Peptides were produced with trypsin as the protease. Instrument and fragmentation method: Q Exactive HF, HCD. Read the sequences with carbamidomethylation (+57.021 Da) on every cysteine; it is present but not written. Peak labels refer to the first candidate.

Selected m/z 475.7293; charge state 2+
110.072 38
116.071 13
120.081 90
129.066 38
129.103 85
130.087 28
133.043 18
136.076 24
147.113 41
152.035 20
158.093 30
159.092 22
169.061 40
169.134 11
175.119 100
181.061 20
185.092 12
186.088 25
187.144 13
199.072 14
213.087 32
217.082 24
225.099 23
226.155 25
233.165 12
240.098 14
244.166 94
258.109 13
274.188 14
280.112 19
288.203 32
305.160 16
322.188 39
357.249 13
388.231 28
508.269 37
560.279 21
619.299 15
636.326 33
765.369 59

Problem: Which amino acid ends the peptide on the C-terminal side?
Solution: Arginine (R).

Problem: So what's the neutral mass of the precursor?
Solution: 949.444 Da, found by subtracting 1.00728 from the m/z and multiplying the difference by 2.

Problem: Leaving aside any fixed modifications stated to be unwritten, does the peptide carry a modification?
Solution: No modification to report.

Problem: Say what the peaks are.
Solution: 175.119 -> y1; 322.188 -> y2; 508.269 -> y3; 636.326 -> y4; 765.369 -> y5; 186.088 -> b2; 305.160 -> y2-NH3; 619.299 -> y4-NH3; 169.061 -> b2-NH3; 158.093 -> a2; 240.098 -> int QE-H2O; 258.109 -> int QE; 120.081 -> F immonium; 159.092 -> W immonium

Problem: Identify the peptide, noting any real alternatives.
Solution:
#1 GQEQWFR (99%)

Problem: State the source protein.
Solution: H-2 class I histocompatibility antigen, D-B alpha chain (H2-D1, P01899), residues 93 to 99 (not unique: other genes encoding it, 3).

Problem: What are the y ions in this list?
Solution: y1, y2, y3, y4 and y5.

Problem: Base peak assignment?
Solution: The signal at m/z 175.119 is annotated y1: the last residue (R), charge 1+.

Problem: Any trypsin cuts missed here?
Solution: No missed cleavages.